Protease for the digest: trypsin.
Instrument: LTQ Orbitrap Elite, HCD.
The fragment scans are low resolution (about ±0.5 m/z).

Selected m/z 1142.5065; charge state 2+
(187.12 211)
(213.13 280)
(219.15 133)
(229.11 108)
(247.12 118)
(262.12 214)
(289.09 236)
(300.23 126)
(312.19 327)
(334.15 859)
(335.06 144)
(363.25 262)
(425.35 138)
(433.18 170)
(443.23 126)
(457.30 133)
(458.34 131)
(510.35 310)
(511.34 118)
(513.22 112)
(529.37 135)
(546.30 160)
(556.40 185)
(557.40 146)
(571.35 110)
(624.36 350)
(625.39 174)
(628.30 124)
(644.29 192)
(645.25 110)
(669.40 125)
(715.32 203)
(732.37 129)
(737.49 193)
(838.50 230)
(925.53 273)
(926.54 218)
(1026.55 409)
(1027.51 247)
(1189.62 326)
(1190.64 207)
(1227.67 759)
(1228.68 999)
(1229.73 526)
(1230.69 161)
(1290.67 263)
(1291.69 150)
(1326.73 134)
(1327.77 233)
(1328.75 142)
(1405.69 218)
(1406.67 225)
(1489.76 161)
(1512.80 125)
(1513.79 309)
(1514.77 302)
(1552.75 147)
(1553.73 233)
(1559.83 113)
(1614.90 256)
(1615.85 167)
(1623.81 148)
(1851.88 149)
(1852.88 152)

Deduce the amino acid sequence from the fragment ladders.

Neutral precursor mass: 2282.998 Da, from m/z 1142.5065 at charge 2+.

y series, reading in from the C-terminus, initial value water plus a proton (19.018):
y2 262.12: +243.10 = a mass that would fit D + K/Q, or E + N, or G + W, or R + S
y3 363.25: +101.13 = T
y4 510.35: +147.10 = F
y5 624.36: +114.01 = N
y6 737.49: +113.13 = L/I
y7 838.50: +101.01 = T
y8 925.53: +87.03 = S
y9 1026.55: +101.02 = T
y10 1189.62: +163.07 = Y
y11 1290.67: +101.05 = T
y12 1405.69: +115.02 = D
y13 1552.75: +147.06 = perhaps F, or M(+15.99)
y14 1623.81: +71.06 = A
y16 1851.88: +228.07 = a mass that would fit D + L/I, or E + V, or M + P, or N + N
MH+ minus the last y ion: 432.13 = a stretch of undetermined residues

b ladder from the N-terminus, baseline proton = 1.007:
b(n) 187.12: +186.11 = a mass that would fit W, or A + D, or E + G, or S + V
b(n) 334.15: +147.03 = F
b(n) 433.18: +99.03 = V
b(n) 732.37: +299.19 = a mass that would fit L/I + W

From these steps alone: [186.11 Da]FV[228.07 Da]A[147.06 Da]DTYTSTLNFT[243.10 Da]. Any L could be I.

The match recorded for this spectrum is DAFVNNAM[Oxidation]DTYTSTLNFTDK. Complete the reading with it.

- DA: calculated 186.064, observed 186.11
- NN: calculated 228.086, observed 228.07
- M[Oxidation]: calculated 147.035, observed 147.06
- DK: calculated 243.122, observed 243.10
Peptide mass: 2283.000 Da (calculated).

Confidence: very high
Fragment ions:
334.15  b3
1026.55  y9
624.36  y5
1189.62  y10
510.35  y4
925.53  y8
1290.67  y11
363.25  y3
1027.51  y9 M+1
838.50  y7
1406.67  y12 M+1
1405.69  y12
262.12  y2
187.12  b2
1190.64  y10 M+1
715.32  b7-NH3
737.49  y6
644.29  b6-NH3
625.39  y5 M+1
433.18  b4
1852.88  y16 M+1
1291.69  y11 M+1
1851.88  y16
1623.81  y14
1552.75  y13
529.37  b5-H2O
732.37  b7
511.34  y4 M+1